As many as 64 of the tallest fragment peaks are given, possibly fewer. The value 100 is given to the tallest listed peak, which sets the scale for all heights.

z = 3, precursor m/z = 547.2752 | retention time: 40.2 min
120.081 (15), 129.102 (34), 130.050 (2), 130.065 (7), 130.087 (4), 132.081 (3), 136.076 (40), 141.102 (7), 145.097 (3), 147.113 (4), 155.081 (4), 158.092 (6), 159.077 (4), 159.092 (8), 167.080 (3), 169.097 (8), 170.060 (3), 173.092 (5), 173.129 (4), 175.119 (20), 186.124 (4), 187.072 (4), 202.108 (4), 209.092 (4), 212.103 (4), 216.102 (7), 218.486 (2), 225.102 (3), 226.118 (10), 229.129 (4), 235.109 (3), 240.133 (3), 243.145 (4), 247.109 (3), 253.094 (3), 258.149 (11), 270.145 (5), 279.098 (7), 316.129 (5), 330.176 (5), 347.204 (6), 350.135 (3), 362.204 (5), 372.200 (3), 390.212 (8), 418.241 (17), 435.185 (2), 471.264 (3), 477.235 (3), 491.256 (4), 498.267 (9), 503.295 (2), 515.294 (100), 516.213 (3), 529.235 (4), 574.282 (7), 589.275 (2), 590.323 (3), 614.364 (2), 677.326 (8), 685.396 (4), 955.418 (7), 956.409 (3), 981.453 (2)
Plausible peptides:
  NKFTGEYDAVPATAR: very high
Modifications: none; Formula: C72H110N20O24; Monoisotopic mass: 1638.8002 Da; Matched intensity: 68%; Bonds covered: 10 of 14; Precursor neutral mass: 1638.804 Da; Order not shown by the fragments: N1-K2, G5-E6, Y7-D8, T13-A14
Peak assignments:
ion	m/z
y1+ +R	175.119
y3+ +TA	347.204
y4+ +A	418.241
y5+ +P	515.294
y5++	258.149
y6+ +V	614.364
y7+ +A	685.396
b2+ +NK	243.145
b3+ +F	390.212
b4+ +T	491.256
b6+ +GE	677.326
b8+ +YD	955.418
y1-NH3+	158.092
y2-NH3+	229.129
y3-NH3+	330.176
y5-NH3+	498.267
b2-NH3+	226.118
b3-H2O+	372.200
internal PA-CO	141.102
internal AT-CO	145.097
internal AT-H2O	155.081
internal TG	159.077
internal PA	169.097
internal AT	173.092
internal GE	187.072
internal PAT	270.145
internal YD	279.098
internal GEY	350.135
internal FTGE	435.185
imm(F)	120.081
imm(Y)	136.076

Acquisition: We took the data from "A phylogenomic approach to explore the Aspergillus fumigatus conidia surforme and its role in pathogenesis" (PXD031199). Trypsin shaving of 1e9 conidia for 5 min at 37 C, filtered, acidified, dried; nanoLC (C18, 90 min gradient) on Q Exactive HF, Top15 DDA, positive mode. Conditions of this sample: material: conidial surface peptides (trypsin shaving); medium: potato dextrose agar. Digested with trypsin. Note that the instrument was Q Exactive HF.